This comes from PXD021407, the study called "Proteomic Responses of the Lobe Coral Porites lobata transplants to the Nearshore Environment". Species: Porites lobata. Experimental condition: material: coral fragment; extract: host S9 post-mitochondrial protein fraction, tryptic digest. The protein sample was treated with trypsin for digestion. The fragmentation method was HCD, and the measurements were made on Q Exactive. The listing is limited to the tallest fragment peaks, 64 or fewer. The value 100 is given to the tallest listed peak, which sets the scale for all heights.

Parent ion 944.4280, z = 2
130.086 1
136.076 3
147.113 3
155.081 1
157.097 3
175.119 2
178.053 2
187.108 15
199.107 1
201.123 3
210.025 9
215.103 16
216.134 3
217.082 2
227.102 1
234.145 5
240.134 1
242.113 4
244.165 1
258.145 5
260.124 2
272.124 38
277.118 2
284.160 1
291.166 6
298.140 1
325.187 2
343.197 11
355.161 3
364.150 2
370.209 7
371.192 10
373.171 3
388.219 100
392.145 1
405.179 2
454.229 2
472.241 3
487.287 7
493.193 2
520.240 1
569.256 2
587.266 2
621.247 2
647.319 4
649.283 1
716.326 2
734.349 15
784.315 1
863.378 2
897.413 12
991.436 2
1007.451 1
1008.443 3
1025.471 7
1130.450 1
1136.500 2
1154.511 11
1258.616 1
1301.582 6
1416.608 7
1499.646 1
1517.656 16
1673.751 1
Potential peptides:
#1 DVGVTDFEQYSC(cam)VPGSK [confident]
Modified residues: carbamidomethylation on C12
Precursor error: +3.1 ppm
Protein: Hydroxysteroid dehydrogenase-like protein 2 (PLOB_00031077, A0ABN8MXM9)
Residues: 630-646
Order not fixed by the main ion series: D1-V2, F7-E8, Y10-S11
Assigned peaks:
y4: 388.219
b3: 272.124
b2: 215.103
y13: 1517.656
a2: 187.108
y8: 897.413
a4: 343.197
b4: 371.192
y9: 1025.471
y12: 1416.608
y4-H2O: 370.209
y5: 487.287
y11: 1301.582
y3: 291.166
y2: 234.145
GVT internal: 258.145
y6: 647.319
PGS internal: 242.113
y9-NH3: 1008.443
GVTD internal: 373.171
Imm-Y: 136.076
y1: 147.113
b5: 472.241
VG internal: 157.097
y2-H2O: 216.134
VT internal: 201.123
b5-H2O: 454.229
b6-H2O: 569.256
b9: 991.436
TD internal: 217.082
FE internal: 277.118
b6: 587.266
b7-H2O: 716.326
FEQ internal: 405.179
TDF internal: 364.150
b8: 863.378
TDFE internal: 493.193
y13-H2O: 1499.646
y1-NH3: 130.086
GVT-H2O internal: 240.134
DFE internal: 392.145
PG internal: 155.081
y15: 1673.751